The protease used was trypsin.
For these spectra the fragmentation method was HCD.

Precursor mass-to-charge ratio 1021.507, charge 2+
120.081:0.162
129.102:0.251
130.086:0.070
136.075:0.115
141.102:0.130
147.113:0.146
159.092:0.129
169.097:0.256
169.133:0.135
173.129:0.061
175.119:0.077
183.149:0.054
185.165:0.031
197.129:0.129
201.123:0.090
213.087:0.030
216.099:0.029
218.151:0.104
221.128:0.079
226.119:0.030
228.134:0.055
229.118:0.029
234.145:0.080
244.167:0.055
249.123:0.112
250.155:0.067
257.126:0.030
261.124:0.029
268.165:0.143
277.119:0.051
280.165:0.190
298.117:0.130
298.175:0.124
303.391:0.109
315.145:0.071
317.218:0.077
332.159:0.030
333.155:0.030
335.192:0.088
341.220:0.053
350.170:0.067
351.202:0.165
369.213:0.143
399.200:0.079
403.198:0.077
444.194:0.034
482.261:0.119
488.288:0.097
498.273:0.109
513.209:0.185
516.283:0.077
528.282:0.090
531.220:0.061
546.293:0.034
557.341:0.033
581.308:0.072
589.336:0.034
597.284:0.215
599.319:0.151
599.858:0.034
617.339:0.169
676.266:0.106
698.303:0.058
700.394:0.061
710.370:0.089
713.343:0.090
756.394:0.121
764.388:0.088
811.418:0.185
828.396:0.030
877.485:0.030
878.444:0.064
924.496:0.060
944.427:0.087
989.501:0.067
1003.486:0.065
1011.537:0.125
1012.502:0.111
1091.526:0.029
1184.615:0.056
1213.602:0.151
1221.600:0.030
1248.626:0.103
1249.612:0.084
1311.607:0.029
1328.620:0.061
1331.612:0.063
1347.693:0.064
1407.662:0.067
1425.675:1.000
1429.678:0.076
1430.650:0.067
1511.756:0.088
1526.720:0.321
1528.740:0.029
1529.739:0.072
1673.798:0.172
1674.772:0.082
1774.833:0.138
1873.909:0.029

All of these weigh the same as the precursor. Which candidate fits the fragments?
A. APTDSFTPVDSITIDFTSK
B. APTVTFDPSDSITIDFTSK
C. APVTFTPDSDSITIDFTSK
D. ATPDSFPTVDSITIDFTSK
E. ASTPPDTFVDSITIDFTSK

Option C. Compare the matched b and y ions: 11 for A, 17 for B, 21 for C, 9 for D and 9 for E.

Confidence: confident, 99%
Peak identities: 120.081: imm. F, 129.102: y1-18, 130.086: y1-17, 141.102: a2, 147.113: y1, 169.097: b2, 169.133: int. PV-28, 173.129: int. VT-28, 197.129: int. PV, 201.123: int. VT, 213.087: int. PD, 221.128: int. TF-28, 229.118: int. ID, 234.145: y2, 249.123: int. TF, 250.155: b3-18, 268.165: b3, 280.165: int. PVT-18, 298.175: int. PVT, 332.159: int. TFT-18, 335.192: y3, 341.220: a4, 350.170: int. TFT, 351.202: b4-18, 369.213: b4, 482.261: y4, 488.288: a5, 498.273: b5-18, 516.283: b5, 546.293: int. PVTFT, 597.284: y5, 599.319: b6-18, 710.370: y6, 713.343: y13^2, 811.418: y7, 828.396: y15-18^2, 924.496: y8, 1011.537: y9, 1012.502: precursor-18^2, 1213.602: y11, 1311.607: y12-17, 1328.620: y12, 1407.662: y13-18, 1425.675: y13, 1526.720: y14, 1673.798: y15, 1774.833: y16, 1873.909: y17